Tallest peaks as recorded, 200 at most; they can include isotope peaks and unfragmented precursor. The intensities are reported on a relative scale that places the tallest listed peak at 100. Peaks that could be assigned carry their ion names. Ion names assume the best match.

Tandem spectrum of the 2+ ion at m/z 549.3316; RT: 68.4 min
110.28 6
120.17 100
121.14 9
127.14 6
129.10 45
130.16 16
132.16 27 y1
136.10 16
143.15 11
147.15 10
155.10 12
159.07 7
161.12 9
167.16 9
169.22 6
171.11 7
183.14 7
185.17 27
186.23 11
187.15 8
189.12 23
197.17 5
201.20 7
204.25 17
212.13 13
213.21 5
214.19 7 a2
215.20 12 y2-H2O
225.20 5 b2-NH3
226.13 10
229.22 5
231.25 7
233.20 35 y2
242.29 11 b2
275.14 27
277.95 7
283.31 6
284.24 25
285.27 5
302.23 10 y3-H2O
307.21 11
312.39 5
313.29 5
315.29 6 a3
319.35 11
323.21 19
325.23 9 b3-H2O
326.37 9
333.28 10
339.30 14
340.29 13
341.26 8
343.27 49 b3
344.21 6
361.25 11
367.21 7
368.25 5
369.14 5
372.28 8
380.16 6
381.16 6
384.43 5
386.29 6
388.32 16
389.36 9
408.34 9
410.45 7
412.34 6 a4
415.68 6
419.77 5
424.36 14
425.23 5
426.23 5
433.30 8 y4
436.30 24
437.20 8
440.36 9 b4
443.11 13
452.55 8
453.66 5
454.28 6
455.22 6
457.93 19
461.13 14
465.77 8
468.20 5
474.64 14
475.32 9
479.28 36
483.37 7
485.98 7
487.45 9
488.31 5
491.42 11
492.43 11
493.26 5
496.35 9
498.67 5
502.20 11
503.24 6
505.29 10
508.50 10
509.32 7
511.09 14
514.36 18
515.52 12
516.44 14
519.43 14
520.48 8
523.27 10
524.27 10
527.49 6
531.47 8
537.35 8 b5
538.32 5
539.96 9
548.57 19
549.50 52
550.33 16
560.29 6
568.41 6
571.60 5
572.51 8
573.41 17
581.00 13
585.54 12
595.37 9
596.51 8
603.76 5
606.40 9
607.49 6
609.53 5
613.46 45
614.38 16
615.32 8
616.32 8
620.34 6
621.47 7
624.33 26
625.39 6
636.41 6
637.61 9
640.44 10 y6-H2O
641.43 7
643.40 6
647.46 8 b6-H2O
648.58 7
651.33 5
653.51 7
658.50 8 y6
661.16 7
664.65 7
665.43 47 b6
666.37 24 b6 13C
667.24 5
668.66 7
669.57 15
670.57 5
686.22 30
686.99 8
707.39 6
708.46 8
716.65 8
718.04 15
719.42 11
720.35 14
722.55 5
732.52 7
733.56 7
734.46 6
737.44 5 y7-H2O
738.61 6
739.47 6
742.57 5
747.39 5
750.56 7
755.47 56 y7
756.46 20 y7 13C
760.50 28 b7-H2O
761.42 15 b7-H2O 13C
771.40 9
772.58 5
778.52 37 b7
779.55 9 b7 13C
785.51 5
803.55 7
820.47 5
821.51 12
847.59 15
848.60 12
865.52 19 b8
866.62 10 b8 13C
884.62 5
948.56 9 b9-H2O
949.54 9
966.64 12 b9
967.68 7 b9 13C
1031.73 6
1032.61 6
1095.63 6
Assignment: KLTPPQISTL
Estimated confidence: 0.99
PTMs: none | Measured neutral mass: 1096.649 Da | Specificity: one end was not made by the enzyme | Residues the ladder does not order: K1-L2

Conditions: The peptides come from proteins digested with trypsin. The measurements used Orbitrap Fusion as the mass spectrometer and HCD for fragmentation. Expect fragment mass errors of up to 0.5 m/z.